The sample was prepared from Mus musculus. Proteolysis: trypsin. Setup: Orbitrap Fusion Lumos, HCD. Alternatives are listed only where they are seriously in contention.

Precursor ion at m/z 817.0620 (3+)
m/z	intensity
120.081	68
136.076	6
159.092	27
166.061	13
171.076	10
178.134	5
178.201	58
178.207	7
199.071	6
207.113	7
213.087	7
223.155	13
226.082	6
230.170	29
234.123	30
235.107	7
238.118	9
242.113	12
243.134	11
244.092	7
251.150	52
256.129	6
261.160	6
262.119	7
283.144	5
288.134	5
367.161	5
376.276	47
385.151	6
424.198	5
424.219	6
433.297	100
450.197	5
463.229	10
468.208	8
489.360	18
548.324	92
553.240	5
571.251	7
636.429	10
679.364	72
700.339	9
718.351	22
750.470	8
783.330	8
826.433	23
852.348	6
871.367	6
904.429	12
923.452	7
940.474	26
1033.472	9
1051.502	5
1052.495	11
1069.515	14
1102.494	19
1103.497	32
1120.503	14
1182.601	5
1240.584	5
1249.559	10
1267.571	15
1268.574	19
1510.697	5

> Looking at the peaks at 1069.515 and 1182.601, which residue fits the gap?
The gap comes to 113.086. The residue that fits is leucine or isoleucine (L/I), residue mass 113.084.

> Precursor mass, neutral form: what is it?
In daltons, 2448.164, from (m/z − 1.00728) × 3.

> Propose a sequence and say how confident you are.
LHPDPGTWESFLENFMDGK[TMT6plex]
Conf.: very high

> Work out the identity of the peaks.
376.276 [y1]; 433.297 [y2]; 548.324 [y3]; 679.364 [y4]; 826.433 [y5]; 940.474 [y6]; 1069.515 [y7]; 1182.601 [y8]; 251.150 [b2]; 463.229 [b4]; 718.351 [b7]; 904.429 [b8]; 1033.472 [b9]; 1120.503 [b10]; 1267.571 [b11]; 923.452 [y6-NH3]; 1052.495 [y7-NH3]; 700.339 [b7-H2O]; 1102.494 [b10-H2O]; 1249.559 [b11-H2O]; 223.155 [a2]; 207.113 [SF-CO internal]; 213.087 [PD internal]; 226.082 [EN-H2O internal]; 234.123 [NF-CO internal]; 235.107 [SF internal]; 238.118 [PGT-H2O internal]; 243.134 [LE internal]; 244.092 [EN internal]; 256.129 [PGT internal]; 261.160 [FL internal]; 262.119 [NF internal]; 288.134 [TW internal]; 367.161 [PDPG internal]; 468.208 [PDPGT internal]; 571.251 [PGTWE internal]; 120.081 [imm. F]; 159.092 [imm. W]; 230.170 [tag ion]; 1268.574 [b11 M+1]